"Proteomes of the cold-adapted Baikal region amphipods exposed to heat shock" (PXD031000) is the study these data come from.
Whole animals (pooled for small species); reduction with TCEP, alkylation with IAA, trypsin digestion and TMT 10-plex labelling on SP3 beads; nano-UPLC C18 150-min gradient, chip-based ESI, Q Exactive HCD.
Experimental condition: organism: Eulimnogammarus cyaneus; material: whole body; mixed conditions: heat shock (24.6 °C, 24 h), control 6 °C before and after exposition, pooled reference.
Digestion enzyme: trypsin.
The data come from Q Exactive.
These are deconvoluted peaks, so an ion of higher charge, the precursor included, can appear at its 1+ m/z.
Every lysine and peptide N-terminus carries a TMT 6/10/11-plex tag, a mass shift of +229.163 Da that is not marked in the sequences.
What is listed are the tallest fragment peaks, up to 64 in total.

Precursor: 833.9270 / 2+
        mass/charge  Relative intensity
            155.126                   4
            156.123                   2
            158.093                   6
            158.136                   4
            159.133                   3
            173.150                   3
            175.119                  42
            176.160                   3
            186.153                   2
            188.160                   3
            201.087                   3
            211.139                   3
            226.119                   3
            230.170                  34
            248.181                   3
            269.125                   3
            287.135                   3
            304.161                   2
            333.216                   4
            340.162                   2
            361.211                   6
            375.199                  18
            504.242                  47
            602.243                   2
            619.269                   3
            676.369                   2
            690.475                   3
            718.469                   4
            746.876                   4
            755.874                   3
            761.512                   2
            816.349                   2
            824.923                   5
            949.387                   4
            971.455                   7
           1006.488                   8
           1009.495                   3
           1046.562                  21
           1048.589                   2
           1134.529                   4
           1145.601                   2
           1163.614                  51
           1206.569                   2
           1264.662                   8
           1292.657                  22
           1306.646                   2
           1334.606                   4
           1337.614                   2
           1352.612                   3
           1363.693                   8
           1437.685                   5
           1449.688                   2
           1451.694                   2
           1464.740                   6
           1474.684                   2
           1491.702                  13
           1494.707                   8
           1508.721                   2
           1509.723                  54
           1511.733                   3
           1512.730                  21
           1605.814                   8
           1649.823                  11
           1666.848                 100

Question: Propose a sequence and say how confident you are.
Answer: MESNKDEAER, 99%

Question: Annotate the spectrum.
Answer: 158.093 is y1-NH3; 175.119 is y1; 230.170 is cleaved tag; 287.135 is y2-NH3; 304.161 is y2; 333.216 is a1; 361.211 is b1; 375.199 is y3; 504.242 is y4; 602.243 is y5-NH3; 619.269 is y5; 746.876 is b9 2+; 824.923 is parent-H2O 2+; 1048.589 is b5; 1145.601 is b6-H2O; 1163.614 is b6; 1264.662 is a7; 1292.657 is b7; 1306.646 is y9; 1363.693 is b8; 1666.848 is parent